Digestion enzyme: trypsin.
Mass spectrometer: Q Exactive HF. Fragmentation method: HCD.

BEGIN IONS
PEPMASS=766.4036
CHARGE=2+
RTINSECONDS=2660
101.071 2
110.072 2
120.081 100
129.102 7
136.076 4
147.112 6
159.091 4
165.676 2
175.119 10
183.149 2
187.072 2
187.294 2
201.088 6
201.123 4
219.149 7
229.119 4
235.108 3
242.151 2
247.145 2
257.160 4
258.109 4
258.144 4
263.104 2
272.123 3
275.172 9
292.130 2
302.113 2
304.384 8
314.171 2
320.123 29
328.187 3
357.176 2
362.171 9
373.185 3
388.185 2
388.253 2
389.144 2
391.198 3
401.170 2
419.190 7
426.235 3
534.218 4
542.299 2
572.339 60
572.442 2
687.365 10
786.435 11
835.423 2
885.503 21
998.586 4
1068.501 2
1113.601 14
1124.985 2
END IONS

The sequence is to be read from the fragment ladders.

The neutral mass calculated from the precursor m/z 766.4036 and charge 2+ is 1530.793 Da.

y ions: C-terminus first, starting mass water plus a proton (19.018):
y1 147.112: +128.094 = K
y2 275.172: +128.060 = Q
y3 388.253: +113.081 = L/I
y5 572.339: +184.086 = perhaps P + S (order unknown)
y6 687.365: +115.026 = D
y7 786.435: +99.070 = V
y8 885.503: +99.068 = V
y9 998.586: +113.083 = L/I
y10 1113.601: +115.015 = D
Mass difference, last y ion to MH+: 418.20 = a stretch that the mass alone does not identify

Stepping through the b ions from the N-terminus, beginning from a proton (1.007):
b ion 320.123: +319.116 = a stretch that the mass alone does not identify
b ion 419.190: +99.067 = V
b ion 534.218: +115.028 = D

The steps fix <gap 319.116>VDLVVD<gap 184.086>LQK, where a mass stands for residues that they leave open. I and L are not distinguished.

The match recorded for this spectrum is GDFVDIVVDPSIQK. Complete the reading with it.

- GDF: calculated 319.117, observed 319.116
- PS: calculated 184.085, observed 184.086
Total: 1530.793 Da calculated, 1530.793 Da from the precursor.

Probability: 99%
Ions assigned: 120.08: Imm-F, 572.34: y5, 320.12: b3, 885.50: y8, 1113.60: y10, 786.44: y7, 687.37: y6, 362.17: internal DFV, 275.17: y2, 219.15: internal FV-CO, 419.19: b4, 129.10: y1-H2O, 147.11: y1, 229.12: internal DI, 201.12: internal SI, 534.22: b5, 258.14: y2-NH3, 257.16: y2-H2O, 998.59: y9, 328.19: internal VDI, 426.24: internal PSIQ, 391.20: a4, 235.11: internal DF-CO, 292.13: a3, 388.25: y3, 101.07: Imm-Q, 314.17: internal VVD, 247.15: internal FV, 242.15: internal IQ, 302.11: b3-H2O, 263.10: internal DF